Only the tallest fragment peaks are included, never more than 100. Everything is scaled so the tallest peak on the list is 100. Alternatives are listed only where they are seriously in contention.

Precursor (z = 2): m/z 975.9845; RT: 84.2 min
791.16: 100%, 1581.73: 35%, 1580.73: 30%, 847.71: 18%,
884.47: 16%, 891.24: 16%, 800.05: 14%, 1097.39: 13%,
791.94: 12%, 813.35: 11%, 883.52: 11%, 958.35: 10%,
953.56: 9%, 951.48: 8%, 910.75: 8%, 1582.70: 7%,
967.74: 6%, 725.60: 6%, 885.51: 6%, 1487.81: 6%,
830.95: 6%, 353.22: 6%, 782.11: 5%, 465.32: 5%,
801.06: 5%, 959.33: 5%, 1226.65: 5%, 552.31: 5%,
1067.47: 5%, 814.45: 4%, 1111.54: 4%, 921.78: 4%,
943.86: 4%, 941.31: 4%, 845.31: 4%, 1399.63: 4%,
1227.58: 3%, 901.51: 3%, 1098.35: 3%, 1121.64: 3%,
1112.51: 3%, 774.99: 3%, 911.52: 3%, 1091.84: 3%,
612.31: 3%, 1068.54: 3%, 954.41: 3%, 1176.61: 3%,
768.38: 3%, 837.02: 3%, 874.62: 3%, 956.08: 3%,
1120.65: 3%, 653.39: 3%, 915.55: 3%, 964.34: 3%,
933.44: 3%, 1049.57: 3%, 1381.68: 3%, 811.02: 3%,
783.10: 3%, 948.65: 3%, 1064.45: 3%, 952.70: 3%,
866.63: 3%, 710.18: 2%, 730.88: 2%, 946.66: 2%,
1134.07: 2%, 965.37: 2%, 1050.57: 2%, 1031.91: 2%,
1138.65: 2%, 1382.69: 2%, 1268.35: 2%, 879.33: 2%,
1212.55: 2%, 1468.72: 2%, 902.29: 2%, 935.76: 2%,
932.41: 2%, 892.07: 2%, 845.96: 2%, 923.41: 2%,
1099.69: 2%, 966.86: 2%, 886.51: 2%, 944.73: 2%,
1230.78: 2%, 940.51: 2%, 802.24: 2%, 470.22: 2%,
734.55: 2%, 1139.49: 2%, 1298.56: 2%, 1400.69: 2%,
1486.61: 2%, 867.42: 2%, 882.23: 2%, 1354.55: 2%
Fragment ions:
  353.22 b4-H2O
  465.32 y4
  552.31 y5
  653.39 y6
  791.16 y14++
  813.35 y7
  814.45 y7 13C
  847.71 y15++
  884.47 y8
  885.51 y8 13C
  891.24 y16++
  910.75 b17++
  1049.57 b10-H2O
  1111.54 y10
  1112.51 y10 13C
  1120.65 b11-H2O
  1121.64 b11-NH3
  1138.65 b11
  1139.49 b11 13C
  1226.65 y11
  1227.58 y11 13C
  1298.56 b12
  1381.68 b13-H2O
  1399.63 b13
  1400.69 b13 13C
  1468.72 b14-H2O
  1580.73 y14
  1581.73 y14 13C
Assignment: AVSIPEQDNIAC[Carbamidomethyl]TSPHVL
Probability: 0.99
Mods: carbamidomethylation on C12; Chemical formula: C83H135N23O29S; Calculated mass: 1949.9517 Da; Backbone bonds with an ion: 11 of 17; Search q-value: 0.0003; Observed mass: 1949.954 Da; Cleavage: one end was not made by the enzyme

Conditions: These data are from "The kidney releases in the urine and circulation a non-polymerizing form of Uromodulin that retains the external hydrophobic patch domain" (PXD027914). Sample organism: Homo sapiens. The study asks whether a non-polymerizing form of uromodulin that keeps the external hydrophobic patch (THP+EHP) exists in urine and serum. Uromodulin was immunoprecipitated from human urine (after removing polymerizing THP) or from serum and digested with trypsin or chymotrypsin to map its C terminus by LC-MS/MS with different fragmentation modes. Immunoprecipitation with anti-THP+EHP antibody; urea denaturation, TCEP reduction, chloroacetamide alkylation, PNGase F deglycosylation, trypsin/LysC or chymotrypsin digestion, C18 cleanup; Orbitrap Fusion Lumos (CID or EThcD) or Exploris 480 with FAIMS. Sample conditions: method: Orbitrap Fusion Lumos, chymotrypsin digest, CID. The enzyme used for digestion was chymotrypsin. Fragmented using CID. The fragment scans are low resolution (about ±0.5 m/z).